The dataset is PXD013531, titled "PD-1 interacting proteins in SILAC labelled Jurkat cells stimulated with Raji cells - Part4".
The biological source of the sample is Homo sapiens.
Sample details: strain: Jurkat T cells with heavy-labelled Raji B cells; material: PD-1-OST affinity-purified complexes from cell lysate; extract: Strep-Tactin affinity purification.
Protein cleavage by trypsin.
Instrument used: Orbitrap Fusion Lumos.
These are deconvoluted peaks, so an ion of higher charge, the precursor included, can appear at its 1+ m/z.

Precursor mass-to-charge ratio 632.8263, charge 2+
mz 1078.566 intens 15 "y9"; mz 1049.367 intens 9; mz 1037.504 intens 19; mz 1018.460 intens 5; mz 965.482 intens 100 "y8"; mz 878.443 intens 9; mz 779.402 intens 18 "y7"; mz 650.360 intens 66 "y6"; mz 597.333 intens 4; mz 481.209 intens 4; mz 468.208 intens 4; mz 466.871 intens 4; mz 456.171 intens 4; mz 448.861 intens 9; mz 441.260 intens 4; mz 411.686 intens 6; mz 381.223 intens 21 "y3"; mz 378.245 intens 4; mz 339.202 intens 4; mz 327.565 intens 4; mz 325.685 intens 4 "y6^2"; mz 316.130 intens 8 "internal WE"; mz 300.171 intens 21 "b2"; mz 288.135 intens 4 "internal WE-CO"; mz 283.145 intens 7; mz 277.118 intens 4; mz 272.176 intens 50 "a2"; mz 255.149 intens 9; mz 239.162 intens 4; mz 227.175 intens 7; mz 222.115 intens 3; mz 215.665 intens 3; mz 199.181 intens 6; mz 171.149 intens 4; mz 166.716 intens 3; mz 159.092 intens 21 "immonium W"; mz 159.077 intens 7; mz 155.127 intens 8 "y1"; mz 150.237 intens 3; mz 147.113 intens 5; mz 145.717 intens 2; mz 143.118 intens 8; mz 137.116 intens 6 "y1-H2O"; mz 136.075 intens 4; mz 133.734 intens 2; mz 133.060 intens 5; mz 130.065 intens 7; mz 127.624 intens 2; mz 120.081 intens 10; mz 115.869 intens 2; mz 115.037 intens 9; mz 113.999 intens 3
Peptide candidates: {"WLWEPTAPEK[Label:13C(6)15N(2)]": "confident, 99%"}
PTMs: a heavy SILAC label on K10
Monoisotopic mass: 1263.6379 Da
Mass error: +0.1 ppm
Backbone bonds with an ion: 6 of 9
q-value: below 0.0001
Protein: Testis-expressed protein 264 (TEX264, Q9Y6I9)
Location: 301-310
Organism: Homo sapiens
Neutral mass: 1263.638 Da
Stretches of unproven order: P5-A7, P8-E9